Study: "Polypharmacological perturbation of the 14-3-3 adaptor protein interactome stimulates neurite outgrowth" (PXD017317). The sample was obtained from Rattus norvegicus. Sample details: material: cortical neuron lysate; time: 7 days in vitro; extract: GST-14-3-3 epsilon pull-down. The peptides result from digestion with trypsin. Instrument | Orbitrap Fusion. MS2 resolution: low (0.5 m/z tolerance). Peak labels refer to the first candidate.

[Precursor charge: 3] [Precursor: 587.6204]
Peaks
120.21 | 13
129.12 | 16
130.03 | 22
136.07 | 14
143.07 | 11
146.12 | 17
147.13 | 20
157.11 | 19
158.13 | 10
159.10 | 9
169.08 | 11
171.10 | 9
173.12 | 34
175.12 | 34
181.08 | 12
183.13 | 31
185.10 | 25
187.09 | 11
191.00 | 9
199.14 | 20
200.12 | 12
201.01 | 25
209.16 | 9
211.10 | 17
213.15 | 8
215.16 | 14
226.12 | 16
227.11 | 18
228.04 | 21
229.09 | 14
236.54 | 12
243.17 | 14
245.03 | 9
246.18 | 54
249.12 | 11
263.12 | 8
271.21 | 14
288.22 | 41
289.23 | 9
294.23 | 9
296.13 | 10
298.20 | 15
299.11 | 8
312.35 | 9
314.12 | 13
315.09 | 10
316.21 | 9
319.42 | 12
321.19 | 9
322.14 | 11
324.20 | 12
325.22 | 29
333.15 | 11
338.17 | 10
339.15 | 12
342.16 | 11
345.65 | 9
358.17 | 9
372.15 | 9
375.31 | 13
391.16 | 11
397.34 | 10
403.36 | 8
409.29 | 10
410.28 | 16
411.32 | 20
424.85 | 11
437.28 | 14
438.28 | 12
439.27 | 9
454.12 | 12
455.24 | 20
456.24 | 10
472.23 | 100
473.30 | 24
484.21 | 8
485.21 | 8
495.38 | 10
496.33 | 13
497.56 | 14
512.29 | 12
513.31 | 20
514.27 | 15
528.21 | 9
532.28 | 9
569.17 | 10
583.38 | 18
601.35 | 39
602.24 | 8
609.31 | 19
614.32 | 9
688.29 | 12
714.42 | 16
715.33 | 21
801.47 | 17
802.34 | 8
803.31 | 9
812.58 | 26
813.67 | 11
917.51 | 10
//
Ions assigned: 175.12 is y(1) +R, 246.18 is y(2) +A, 472.23 is y(4) +PE, 601.35 is y(5) +E, 714.42 is y(6) +L, 801.47 is y(7) +S, 342.16 is b(3) +QVN, 455.24 is b(4) +L, 512.29 is b(5) +G, 157.11 is y(1)-H2O, 211.10 is b(2)-NH3, 324.20 is b(3)-H2O, 437.28 is b(4)-H2O, 484.21 is a(5), 473.30 is y(4) M+1, 602.24 is y(5) M+1, 802.34 is y(7) M+1
Candidate: QVNLGFGDESLEPEAR (very strong, 99%)
Mods: none
Formula: C75H117N21O28
Bonds covered: 9 of 15
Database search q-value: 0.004
Precursor neutral mass: 1759.839 Da
Stretches of unproven order: Q1-N3, F6-E9, P13-E14